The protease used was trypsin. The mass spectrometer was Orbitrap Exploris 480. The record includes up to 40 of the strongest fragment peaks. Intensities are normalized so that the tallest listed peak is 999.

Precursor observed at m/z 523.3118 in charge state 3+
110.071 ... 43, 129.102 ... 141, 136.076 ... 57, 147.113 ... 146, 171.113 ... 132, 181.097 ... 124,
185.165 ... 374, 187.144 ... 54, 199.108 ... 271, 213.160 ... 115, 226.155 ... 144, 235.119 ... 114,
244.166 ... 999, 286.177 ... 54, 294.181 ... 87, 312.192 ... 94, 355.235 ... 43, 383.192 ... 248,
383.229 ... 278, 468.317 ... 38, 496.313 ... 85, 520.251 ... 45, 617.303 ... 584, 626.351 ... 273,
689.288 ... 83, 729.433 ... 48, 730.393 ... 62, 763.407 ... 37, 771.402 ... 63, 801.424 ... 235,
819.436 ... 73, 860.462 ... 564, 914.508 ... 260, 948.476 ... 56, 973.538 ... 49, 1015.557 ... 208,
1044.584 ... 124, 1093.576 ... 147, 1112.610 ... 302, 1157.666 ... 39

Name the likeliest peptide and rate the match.
IVPTIAIPHPLGDPK
Probability correct: 0.99

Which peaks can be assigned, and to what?
147.113	y1
244.166	y2
626.351	y6
763.407	y7
860.462	y8
973.538	y9
1044.584	y10
1157.666	y11
213.160	b2
129.102	y1-H2O
226.155	y2-H2O
185.165	a2
171.113	LG internal
181.097	PT-H2O internal
199.108	PT internal
235.119	PH internal
286.177	TIA internal
294.181	PTI-H2O internal
312.192	PTI internal
383.192	PLGD internal
383.229	PTIA internal
496.313	PTIAI internal
617.303	PHPLGD internal
110.071	imm(H)

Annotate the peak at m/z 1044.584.
At m/z 1044.584 the ion is y10, which denotes the last 10 residues (AIPHPLGDPK), charge 1+.

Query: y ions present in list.
y1, y2, y6, y7, y8, y9, y10 and y11.

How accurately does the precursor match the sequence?
With a calculated m/z of 523.3117, the error comes to +0.1 ppm.

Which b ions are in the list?
b2.